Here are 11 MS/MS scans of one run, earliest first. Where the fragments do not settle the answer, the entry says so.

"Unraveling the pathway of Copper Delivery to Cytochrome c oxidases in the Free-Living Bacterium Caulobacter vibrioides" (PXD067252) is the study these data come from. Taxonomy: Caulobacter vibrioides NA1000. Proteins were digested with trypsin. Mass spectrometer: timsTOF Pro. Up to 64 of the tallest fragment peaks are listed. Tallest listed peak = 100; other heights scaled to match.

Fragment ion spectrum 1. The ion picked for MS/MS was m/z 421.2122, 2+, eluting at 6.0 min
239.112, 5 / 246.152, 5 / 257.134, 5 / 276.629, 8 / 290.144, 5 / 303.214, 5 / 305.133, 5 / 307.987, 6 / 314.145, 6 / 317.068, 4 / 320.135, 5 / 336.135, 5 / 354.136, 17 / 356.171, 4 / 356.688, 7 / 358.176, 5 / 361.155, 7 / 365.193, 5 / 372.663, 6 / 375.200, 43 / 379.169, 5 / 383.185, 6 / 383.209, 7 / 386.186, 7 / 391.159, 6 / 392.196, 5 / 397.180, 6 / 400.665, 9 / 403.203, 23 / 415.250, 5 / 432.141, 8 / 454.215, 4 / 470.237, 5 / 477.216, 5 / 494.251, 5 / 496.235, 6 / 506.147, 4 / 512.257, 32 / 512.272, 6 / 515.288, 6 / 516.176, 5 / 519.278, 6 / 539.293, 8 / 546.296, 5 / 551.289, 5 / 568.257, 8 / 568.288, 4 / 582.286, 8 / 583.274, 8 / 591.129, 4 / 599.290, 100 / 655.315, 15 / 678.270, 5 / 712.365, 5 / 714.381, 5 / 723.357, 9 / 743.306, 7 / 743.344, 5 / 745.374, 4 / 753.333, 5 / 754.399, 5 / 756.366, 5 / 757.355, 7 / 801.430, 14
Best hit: ELSHEAR, 98%
Calculated monoisotopic mass: 840.4090 Da; Share of listed intensity explained: 35%; Protein's organism: Caulobacter vibrioides
Peak labels: y2 = 246.152; y6++ = 356.688; y3-NH3 = 358.176; y3 = 375.200; y4-H2O = 494.251; y4 = 512.257; y5 = 599.290; y6 = 712.365

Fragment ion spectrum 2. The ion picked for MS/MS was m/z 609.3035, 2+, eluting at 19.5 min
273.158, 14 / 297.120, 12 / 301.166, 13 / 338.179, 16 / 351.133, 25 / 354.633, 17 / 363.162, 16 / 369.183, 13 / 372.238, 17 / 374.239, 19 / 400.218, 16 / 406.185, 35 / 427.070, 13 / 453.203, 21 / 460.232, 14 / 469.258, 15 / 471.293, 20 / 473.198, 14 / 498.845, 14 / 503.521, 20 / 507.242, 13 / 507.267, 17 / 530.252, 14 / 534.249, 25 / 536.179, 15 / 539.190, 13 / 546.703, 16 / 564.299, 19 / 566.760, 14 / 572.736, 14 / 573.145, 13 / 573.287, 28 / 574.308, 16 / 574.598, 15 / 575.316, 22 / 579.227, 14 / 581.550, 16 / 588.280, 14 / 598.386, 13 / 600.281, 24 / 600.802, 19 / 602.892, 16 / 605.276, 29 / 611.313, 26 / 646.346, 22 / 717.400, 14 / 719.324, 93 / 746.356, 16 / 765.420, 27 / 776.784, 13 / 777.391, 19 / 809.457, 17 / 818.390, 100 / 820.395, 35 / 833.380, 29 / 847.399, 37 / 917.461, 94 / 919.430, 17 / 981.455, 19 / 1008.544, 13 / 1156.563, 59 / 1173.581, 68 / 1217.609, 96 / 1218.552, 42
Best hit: SGGVVVNAQC(cam)AR, 99%
Calculated monoisotopic mass: 1216.5983 Da; Share of listed intensity explained: 31%; Protein's organism: Caulobacter vibrioides
Peak labels: b5 = 400.218; y3 = 406.185; y4 = 534.249; y5 = 605.276; y6 = 719.324; y7 = 818.390; y8 = 917.461; precursor = 1217.609

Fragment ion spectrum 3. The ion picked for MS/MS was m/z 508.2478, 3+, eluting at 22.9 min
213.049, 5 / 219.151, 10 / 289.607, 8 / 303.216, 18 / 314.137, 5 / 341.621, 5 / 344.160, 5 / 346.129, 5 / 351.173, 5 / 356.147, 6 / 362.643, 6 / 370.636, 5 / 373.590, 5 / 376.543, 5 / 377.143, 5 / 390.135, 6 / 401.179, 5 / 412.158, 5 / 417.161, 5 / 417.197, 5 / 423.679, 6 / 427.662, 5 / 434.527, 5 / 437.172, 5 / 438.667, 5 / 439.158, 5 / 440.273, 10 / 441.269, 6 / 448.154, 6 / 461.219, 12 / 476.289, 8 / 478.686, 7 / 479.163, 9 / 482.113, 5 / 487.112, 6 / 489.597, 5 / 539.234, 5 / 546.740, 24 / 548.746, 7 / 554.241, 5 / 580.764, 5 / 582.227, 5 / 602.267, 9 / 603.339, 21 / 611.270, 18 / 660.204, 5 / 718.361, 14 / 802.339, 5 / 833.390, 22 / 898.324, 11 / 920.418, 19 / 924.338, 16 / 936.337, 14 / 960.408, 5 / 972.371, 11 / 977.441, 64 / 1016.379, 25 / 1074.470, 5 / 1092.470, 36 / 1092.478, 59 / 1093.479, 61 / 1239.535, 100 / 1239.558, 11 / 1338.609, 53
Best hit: AIVFDGSDDYHKR, 99%
Calculated monoisotopic mass: 1521.7212 Da; Share of listed intensity explained: 49%; Protein's organism: Caulobacter vibrioides
Peak labels: y2 = 303.216; y5-NH3++ = 351.173; y6++ = 417.197; y3 = 440.273; y9++ = 546.740; y4 = 603.339; y10-H2O++ = 611.270; y5 = 718.361; y6 = 833.390; y7 = 920.418; y8-NH3 = 960.408; y8 = 977.441; y9-H2O = 1074.470; y9 = 1092.470; y10 = 1239.535; y11 = 1338.609

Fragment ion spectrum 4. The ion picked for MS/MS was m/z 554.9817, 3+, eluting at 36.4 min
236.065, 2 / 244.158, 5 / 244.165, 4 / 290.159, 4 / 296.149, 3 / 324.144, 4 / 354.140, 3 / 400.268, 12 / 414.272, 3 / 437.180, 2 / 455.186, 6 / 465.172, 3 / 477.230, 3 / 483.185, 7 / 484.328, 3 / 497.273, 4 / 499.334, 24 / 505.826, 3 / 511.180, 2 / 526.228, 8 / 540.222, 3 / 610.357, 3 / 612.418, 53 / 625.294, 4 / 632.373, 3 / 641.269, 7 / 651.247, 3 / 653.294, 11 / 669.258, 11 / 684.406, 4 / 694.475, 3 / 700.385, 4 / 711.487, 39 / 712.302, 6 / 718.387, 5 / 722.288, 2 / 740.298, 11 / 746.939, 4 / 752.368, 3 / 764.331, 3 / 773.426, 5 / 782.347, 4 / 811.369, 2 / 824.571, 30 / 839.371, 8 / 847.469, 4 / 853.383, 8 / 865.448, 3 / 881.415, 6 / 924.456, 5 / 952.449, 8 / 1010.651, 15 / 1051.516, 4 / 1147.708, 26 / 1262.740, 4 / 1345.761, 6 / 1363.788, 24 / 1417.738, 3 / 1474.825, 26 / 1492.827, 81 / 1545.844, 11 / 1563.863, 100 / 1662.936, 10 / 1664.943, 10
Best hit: VAETDHWLVLVRPK, 99%
Calculated monoisotopic mass: 1661.9253 Da; Share of listed intensity explained: 77%; Protein's organism: Caulobacter vibrioides
Peak labels: y2 = 244.165; int. HW-CO = 296.149; int. HW = 324.144; int. TDH = 354.140; y3 = 400.268; int. ETDH = 483.185; y4 = 499.334; y8++ = 505.826; int. TDHW = 540.222; y5 = 612.418; a6 = 625.294; b6 = 653.294; y6 = 711.487; y13-H2O++ = 773.426; a7 = 811.369; y7 = 824.571; b7 = 839.371; a8 = 924.456; b8 = 952.449; y8 = 1010.651; b9 = 1051.516; y9 = 1147.708; y10 = 1262.740; y11-H2O = 1345.761; y11 = 1363.788; y12-H2O = 1474.825; y12 = 1492.827; y13-H2O = 1545.844; y13 = 1563.863; precursor = 1662.936

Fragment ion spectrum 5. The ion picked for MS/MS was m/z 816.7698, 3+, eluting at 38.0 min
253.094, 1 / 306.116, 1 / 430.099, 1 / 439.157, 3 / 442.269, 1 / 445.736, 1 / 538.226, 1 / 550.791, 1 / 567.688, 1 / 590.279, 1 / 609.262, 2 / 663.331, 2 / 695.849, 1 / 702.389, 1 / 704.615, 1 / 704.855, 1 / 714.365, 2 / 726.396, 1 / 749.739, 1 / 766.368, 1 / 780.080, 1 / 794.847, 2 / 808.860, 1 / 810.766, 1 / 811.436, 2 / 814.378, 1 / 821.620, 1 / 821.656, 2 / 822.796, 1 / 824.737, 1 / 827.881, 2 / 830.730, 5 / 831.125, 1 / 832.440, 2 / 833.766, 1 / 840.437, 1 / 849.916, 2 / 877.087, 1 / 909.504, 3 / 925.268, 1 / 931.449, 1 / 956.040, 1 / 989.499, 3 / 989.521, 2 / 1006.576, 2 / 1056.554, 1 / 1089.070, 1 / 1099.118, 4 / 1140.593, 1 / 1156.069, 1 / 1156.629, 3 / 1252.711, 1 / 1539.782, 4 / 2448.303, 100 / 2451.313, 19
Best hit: HDADVAPLVAHAQTIGAPELAVPR, 90%
Calculated monoisotopic mass: 2447.2921 Da; Share of listed intensity explained: 61%; Protein's organism: Caulobacter vibrioides
Peak labels: b2 = 253.094; b3-H2O = 306.116; b4 = 439.157; y4 = 442.269; b5 = 538.226; b6 = 609.262; b13++ = 663.331; b14-H2O++ = 704.855; precursor-H2O+++ = 810.766; y9 = 909.504; y19++ = 956.040; b10 = 989.499; b22++ = 1089.070; b15 = 1539.782; precursor = 2448.303

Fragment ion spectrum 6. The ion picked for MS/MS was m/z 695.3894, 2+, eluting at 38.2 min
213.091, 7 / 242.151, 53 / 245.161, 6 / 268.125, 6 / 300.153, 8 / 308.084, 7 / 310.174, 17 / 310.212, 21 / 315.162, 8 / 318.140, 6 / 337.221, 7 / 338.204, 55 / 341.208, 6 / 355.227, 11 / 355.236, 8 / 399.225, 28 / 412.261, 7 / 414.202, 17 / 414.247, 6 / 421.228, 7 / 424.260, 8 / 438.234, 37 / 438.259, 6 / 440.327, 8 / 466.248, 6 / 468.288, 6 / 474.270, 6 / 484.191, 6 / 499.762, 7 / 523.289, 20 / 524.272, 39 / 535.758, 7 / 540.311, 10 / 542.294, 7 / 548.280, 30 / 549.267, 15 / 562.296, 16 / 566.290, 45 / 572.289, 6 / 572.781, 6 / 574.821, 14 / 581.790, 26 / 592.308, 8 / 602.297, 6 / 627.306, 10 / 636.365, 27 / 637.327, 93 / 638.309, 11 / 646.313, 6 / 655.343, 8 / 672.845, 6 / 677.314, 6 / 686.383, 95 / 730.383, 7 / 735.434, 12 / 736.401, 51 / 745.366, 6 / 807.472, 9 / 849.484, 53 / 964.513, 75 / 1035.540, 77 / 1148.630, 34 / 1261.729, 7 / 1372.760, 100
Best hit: QLIADLVAQQYK, 99%
Calculated monoisotopic mass: 1388.7664 Da; Share of listed intensity explained: 68%; Protein's organism: Caulobacter vibrioides
Peak labels: b2 = 242.151; int. IAD = 300.153; y2 = 310.174; b3-H2O = 337.221; b3-NH3 = 338.204; b3 = 355.236; int. ADLV = 399.225; y3 = 438.234; b5-H2O = 523.289; b5-NH3 = 524.272; y4-H2O = 548.280; y4-NH3 = 549.267; y4 = 566.290; y10++ = 574.821; b6-H2O = 636.365; y5 = 637.327; precursor-H2O++ = 686.383; b7-H2O = 735.434; y6 = 736.401; b8-NH3 = 807.472; y7 = 849.484; y8 = 964.513; y9 = 1035.540; y10 = 1148.630; y11 = 1261.729

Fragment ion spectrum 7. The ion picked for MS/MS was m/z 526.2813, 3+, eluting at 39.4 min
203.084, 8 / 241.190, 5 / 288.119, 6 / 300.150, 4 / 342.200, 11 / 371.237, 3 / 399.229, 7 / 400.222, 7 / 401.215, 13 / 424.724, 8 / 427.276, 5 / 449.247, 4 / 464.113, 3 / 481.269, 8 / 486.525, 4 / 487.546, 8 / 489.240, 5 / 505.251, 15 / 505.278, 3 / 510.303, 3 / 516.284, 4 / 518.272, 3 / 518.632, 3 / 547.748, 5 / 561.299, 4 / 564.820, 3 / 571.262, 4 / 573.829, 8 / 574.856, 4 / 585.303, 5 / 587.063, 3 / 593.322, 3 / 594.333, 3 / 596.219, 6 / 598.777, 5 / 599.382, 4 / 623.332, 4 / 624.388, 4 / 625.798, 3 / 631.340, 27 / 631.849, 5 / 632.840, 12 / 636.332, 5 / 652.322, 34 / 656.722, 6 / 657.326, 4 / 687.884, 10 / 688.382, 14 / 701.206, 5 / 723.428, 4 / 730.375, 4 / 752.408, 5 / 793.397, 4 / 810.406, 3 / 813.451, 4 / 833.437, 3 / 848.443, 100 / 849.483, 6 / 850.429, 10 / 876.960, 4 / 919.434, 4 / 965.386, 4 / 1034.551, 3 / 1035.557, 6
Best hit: AMLDLGKPVFGIC(cam)R, 90%
Calculated monoisotopic mass: 1575.8265 Da; Share of listed intensity explained: 50%; Protein's organism: Caulobacter vibrioides
Peak labels: b2 = 203.084; int. LDL = 342.200; int. PVFG = 401.215; y7++ = 424.724; y4 = 505.251; y10++ = 573.829; y11++ = 631.340; y5 = 652.322; y12++ = 687.884; y12++ isotope = 688.382; y7 = 848.443

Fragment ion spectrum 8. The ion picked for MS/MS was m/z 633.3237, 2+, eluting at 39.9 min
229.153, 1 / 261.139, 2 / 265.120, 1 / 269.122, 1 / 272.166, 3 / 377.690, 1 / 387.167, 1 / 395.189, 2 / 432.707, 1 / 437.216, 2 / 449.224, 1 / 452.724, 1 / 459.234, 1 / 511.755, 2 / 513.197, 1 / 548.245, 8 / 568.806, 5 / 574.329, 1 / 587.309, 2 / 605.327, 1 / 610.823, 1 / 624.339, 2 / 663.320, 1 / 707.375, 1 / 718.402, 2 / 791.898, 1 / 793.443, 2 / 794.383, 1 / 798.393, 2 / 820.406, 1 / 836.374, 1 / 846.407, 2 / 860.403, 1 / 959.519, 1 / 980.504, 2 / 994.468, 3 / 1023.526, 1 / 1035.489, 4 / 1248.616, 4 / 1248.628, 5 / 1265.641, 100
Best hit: ERFDLWFPR, 90%
Calculated monoisotopic mass: 1264.6353 Da; Share of listed intensity explained: 69%; Protein's organism: Caulobacter vibrioides
Peak labels: b2-NH3 = 269.122; b4 = 548.245; y8++ = 568.806; y4-H2O = 587.309; y4 = 605.327; y5 = 718.402; y7 = 980.504; b7 = 994.468; precursor = 1265.641

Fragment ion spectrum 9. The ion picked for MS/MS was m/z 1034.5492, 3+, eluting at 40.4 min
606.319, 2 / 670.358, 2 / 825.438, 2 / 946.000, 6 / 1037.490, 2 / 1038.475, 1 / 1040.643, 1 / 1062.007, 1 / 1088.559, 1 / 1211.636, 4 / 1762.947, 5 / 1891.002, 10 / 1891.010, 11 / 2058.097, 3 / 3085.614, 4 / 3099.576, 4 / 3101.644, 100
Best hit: KAGEEGLAPHFITIANIQPADGGAVIAAGNAK, 60%
Peak labels: y14++ = 606.319; y15++ = 670.358; b16++ = 825.438; b18++ = 946.000; y14 = 1211.636; b17 = 1762.947; b18 = 1891.010; precursor = 3101.644

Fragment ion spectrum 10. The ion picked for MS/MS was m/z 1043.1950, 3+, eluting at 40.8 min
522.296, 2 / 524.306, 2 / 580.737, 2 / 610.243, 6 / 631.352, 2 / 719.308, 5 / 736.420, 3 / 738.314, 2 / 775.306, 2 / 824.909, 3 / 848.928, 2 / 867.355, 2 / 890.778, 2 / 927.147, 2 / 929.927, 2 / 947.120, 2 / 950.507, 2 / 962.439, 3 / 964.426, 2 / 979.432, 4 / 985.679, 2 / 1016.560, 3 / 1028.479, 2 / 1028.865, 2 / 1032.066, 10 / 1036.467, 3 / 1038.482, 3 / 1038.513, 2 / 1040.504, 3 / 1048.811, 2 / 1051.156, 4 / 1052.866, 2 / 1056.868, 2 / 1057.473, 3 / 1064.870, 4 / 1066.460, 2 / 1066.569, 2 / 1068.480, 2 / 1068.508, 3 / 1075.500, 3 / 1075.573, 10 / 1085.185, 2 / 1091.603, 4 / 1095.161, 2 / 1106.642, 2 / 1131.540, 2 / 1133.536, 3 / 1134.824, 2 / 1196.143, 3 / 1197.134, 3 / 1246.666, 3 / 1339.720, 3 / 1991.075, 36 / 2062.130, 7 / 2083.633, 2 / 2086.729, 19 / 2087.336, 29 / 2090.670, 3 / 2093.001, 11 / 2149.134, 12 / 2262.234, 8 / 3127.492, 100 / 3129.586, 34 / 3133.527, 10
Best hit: GSC(cam)FWVELSAPVAEPAPAPEPAKPPAPGAAR, 60%
Peak labels: b6-H2O = 719.308; y8 = 736.420; b8 = 979.432; b9 = 1066.460; y23-NH3++ = 1066.569; y25++ = 1196.143; y21 = 1991.075; y22 = 2062.130; y23 = 2149.134; y24 = 2262.234

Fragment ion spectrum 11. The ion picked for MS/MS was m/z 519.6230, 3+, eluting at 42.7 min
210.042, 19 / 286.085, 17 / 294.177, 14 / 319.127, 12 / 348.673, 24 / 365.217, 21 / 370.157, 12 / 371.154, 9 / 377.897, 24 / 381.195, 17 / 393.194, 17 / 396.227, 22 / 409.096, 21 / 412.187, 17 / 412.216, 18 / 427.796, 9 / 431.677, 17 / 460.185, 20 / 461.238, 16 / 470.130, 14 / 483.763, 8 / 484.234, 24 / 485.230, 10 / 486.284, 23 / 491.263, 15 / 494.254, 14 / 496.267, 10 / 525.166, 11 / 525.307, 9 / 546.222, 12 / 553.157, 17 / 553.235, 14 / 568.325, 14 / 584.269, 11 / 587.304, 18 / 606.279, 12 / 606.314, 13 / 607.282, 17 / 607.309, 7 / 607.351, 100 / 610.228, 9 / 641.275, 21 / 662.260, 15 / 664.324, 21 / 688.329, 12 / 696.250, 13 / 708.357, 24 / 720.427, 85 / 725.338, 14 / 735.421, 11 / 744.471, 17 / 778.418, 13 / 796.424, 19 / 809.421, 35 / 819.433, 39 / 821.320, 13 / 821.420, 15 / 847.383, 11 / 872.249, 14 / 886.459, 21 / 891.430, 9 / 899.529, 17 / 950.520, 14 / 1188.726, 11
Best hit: MTHIGPSILIEAFK, 90%
Calculated monoisotopic mass: 1555.8432 Da; Share of listed intensity explained: 27%; Protein's organism: Caulobacter vibrioides
Peak labels: y2 = 294.177; y3 = 365.217; b3 = 370.157; int. IEAF = 461.238; y4 = 494.254; y5 = 607.351; y6 = 720.427; b8-H2O = 819.433; b9 = 950.520